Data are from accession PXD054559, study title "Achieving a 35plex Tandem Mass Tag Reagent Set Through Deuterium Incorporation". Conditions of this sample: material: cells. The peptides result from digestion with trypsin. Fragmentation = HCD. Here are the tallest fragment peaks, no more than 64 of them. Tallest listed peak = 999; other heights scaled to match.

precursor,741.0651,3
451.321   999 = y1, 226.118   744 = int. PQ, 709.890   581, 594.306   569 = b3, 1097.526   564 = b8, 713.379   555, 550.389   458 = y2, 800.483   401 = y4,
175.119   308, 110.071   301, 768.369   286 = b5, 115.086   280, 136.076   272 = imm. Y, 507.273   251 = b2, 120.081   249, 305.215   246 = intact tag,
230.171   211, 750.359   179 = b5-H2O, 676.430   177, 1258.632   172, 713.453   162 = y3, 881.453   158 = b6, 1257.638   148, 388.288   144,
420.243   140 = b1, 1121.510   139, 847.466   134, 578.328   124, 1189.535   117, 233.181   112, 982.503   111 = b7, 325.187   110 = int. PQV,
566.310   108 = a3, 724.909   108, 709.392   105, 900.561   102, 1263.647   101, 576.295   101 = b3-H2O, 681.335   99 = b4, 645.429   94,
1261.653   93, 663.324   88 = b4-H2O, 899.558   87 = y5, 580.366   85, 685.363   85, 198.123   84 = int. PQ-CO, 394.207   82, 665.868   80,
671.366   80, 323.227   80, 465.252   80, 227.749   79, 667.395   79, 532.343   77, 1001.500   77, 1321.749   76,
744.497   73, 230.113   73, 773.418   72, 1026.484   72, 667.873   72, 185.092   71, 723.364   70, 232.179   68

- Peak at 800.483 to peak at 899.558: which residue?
  The distance between the peaks is 99.075, which fits the residue mass of valine (V), 99.068.

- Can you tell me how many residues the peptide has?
  Residue count: 15.

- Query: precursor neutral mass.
  2220.173 Da; that is (m/z − 1.00728) times 3.

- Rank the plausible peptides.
  (+304.21)-DSSSSLTDPQVSYVK(+304.21)
Assignment confidence: 99%